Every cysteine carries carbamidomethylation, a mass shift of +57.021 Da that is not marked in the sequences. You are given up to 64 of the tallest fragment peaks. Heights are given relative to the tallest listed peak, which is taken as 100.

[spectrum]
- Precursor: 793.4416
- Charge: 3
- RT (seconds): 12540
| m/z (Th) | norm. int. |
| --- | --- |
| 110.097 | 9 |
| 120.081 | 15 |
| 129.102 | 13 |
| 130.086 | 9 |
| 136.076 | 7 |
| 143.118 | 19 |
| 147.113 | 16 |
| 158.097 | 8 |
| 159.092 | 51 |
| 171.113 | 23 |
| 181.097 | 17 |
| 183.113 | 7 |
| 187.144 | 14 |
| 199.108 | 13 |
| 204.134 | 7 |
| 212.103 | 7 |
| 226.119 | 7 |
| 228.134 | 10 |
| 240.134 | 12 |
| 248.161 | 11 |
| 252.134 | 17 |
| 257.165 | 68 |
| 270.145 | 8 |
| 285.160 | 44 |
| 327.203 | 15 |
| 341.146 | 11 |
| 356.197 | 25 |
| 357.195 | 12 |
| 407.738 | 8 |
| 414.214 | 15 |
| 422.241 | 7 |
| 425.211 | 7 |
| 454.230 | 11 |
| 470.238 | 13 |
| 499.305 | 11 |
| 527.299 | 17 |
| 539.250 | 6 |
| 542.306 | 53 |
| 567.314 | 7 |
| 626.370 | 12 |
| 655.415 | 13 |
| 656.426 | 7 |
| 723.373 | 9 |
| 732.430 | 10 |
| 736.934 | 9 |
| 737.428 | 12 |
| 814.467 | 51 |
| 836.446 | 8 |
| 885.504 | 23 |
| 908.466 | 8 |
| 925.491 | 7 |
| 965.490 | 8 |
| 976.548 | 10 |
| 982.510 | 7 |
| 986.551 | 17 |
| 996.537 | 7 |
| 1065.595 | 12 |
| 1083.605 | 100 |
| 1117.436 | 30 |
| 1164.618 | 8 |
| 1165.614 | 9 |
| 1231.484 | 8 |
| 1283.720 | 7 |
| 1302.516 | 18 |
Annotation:
* 147.11 = y1 +K
* 248.16 = y2 +T
* 814.47 = y7
* 407.74 = y7 2+
* 885.50 = y8 +A
* 986.55 = y9 +T
* 1083.61 = y10 +P
* 542.31 = y10 2+
* 1283.72 = y12 +SL
* 171.11 = b2 +GL
* 357.20 = b3 +W
* 414.21 = b4 +G
* 527.30 = b5 +L
* 626.37 = b6 +V
* 925.49 = b9 +NNA
* 982.51 = b10 +G
* 129.10 = y1-H2O
* 130.09 = y1-NH3
* 1065.60 = y10-H2O
* 836.45 = b8-H2O
* 908.47 = b9-NH3
* 965.49 = b10-NH3
* 1164.62 = b12-H2O
* 143.12 = a2
* 499.31 = a5
* 181.10 = internal-PT-H2O
* 199.11 = internal-PT
* 212.10 = internal-PN
* 252.13 = internal-PTA-H2O
* 270.15 = internal-PTA
* 327.20 = internal-LVN
* 341.15 = internal-PNE
* 454.23 = internal-PNEL
* 567.31 = internal-PNELL
* 159.09 = immonium W
* 1165.61 = b12-H2O M+1
Assignment: GLWGLVNNAGISLPTAPNELLTK
Probability correct: 0.99
PTMs: none
Formula: C108H176N28O32
Precursor mass error: +1.0 ppm
Backbone bonds with an ion: 14 of 22
Protein match: Retinol dehydrogenase 16 (RDH16, O75452)
Location: 105-127
Species: Homo sapiens
Neutral mass: 2377.303 Da
Residues whose order the peaks leave open: G1-L2, N7-A9, S12-L13, P17-L21

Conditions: Origin (species): Homo sapiens. Conditions of this sample: method: Q Exactive, LC-MS/MS. Protein digestion was performed with trypsin. How were the ions fragmented? By HCD.